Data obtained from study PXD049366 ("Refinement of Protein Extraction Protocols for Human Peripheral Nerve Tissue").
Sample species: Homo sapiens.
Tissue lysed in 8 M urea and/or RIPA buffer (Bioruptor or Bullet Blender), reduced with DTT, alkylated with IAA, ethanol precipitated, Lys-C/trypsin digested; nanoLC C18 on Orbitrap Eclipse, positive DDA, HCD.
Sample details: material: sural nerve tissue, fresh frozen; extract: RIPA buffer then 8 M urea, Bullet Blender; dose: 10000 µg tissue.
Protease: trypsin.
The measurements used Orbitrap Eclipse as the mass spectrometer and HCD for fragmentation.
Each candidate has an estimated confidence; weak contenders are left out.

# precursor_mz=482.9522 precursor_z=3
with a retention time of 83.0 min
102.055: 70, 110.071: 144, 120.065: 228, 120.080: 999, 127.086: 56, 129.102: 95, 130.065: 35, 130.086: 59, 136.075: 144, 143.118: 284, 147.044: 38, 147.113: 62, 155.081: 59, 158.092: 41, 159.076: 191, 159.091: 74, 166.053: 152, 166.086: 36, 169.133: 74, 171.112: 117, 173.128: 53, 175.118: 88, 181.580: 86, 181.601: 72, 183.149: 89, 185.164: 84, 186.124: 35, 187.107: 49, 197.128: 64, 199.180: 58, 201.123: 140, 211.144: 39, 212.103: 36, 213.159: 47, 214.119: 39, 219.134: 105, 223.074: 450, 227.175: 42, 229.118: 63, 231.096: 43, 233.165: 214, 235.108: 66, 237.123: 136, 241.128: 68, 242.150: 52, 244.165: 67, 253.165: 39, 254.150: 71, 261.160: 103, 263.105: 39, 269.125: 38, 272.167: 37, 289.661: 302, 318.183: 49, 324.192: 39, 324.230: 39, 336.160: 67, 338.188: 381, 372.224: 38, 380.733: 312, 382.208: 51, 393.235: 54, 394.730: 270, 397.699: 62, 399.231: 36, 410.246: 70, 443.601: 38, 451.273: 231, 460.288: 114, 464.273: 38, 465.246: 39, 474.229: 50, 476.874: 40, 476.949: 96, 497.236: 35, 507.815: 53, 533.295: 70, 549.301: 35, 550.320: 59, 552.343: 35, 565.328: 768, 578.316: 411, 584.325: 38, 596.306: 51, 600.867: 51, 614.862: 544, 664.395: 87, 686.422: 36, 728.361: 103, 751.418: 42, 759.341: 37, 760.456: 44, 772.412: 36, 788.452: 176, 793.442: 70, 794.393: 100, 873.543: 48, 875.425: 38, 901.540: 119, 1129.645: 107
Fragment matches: 120.065 is y1, 219.134 is y2, 393.235 is b3, 464.273 is b4, 578.316 is b5, 289.661 is b5^2, 338.188 is b6^2, 788.452 is b7, 394.730 is b7^2, 901.540 is b8, 451.273 is b8^2, 507.815 is b9^2, 1129.645 is b10, 565.328 is b10^2, 614.862 is b11^2, 664.395 is b12^2, 102.055 is y1-H2O, 201.123 is y2-H2O, 120.080 is b2-NH3^2, 550.320 is a5, 760.456 is a7, 873.543 is a8, 476.949 is precursor-H2O^3, 183.149 is internal PL-CO, 199.180 is internal LL-CO, 211.144 is internal PL, 212.103 is internal NP, 227.175 is internal LL, 229.118 is internal ID, 324.230 is internal PLL, 552.343 is internal PLLID, 110.071 is H immonium
Suggested sequence: RVHANPLLIDVVT
How sure: 0.99
PTMs: none; Calculated mass: 1445.8354 Da; Intensity explained: 53%; Cleavages seen: 10 of 12; Source protein: Apolipoprotein B-100 (APOB, P04114); Location: 400-412; Organism: Homo sapiens; Measured neutral mass: 1445.835 Da; Cleavage: one end was not made by the enzyme; Order not shown by the fragments: R1-H3